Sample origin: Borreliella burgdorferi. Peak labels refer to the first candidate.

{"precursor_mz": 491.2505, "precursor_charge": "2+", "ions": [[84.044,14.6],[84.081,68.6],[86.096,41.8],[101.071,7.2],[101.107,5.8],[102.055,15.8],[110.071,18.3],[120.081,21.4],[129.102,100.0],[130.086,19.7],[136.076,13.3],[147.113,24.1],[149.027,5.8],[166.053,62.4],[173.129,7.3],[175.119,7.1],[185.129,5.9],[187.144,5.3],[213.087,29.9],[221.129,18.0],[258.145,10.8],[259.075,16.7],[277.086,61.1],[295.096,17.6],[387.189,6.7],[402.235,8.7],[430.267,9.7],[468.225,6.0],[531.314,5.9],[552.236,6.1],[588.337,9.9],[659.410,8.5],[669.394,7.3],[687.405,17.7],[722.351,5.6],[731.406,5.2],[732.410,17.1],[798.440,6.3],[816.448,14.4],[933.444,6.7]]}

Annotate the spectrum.
84.044 [E-H2O immonium], 84.081 [K-NH3 immonium], 101.107 [a1], 102.055 [E immonium], 166.053 [y1], 258.145 [VTG internal], 277.086 [y2-H2O], 295.096 [y2], 387.189 [y4-CH4SO], 430.267 [b4], 531.314 [b5], 552.236 [y5], 588.337 [b6], 659.410 [a7], 669.394 [b7-H2O], 687.405 [b7], 798.440 [b8-H2O], 816.448 [b8]

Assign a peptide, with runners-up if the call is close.
KTTVTGVEM[Oxidation]
Estimated confidence: very strong

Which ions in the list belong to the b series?
b4, b5, b6, b7 and b8.

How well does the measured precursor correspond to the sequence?
Calculation gives m/z 491.2497, hence an error of +1.6 ppm.

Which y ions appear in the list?
y1, y2 and y5.

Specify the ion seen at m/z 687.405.
mz=687.405; ion=b7; description=the first 7 residues (KTTVTGV), charge 1+